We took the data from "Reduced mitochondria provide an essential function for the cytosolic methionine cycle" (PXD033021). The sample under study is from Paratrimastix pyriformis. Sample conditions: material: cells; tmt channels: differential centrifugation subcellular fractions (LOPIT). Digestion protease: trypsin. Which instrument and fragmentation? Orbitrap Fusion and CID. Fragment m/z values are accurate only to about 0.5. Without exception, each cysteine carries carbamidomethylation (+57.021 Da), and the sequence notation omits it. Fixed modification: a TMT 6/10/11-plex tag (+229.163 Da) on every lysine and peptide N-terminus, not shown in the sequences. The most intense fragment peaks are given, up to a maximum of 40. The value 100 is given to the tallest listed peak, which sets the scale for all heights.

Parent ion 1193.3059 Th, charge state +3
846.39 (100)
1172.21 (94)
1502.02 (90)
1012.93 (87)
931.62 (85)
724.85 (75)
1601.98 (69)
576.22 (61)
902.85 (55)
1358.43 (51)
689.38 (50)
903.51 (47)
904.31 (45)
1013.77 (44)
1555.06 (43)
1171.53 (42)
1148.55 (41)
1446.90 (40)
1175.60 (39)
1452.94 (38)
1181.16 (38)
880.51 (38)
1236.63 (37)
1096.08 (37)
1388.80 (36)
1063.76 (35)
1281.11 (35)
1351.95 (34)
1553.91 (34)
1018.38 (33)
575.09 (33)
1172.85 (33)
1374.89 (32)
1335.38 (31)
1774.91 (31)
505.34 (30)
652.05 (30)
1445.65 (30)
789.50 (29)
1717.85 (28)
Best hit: KPVFAFATAGQDLGYTTDAM[+15.9949]SEILAEK
Certainty: 0.99
Molecular formula: C153[13C]12H260N33[15N]3O49S | Explained intensity: 59% | Backbone bonds with an ion: 13 of 26 | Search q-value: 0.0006 | Protein match: Flavodoxin-ferredoxin fusion protein (PAPYR_13542, A0ABQ8UFS8) | Location: 89-115 | Observed mass: 3576.896 Da | Order not shown by the fragments: K1-F6, A7-G10, Q11-D12, G14-Y15, T17-D18, A19-M20, S21-E22
Annotated peaks:
846.39: b12++
1502.02: b24++
1012.93: b15++
931.62: y6 or b14++
724.85: b10++
1601.98: b26++
576.22: y3
902.85: b13++
689.38: y4
1171.53: b18++
1148.55: b6
1452.94: y11
1236.63: y9
1388.80: b22++
1063.76: b16++
1281.11: b20++
1553.91: y12
1018.38: y7
575.09: b6++
505.34: y2
1445.65: b23++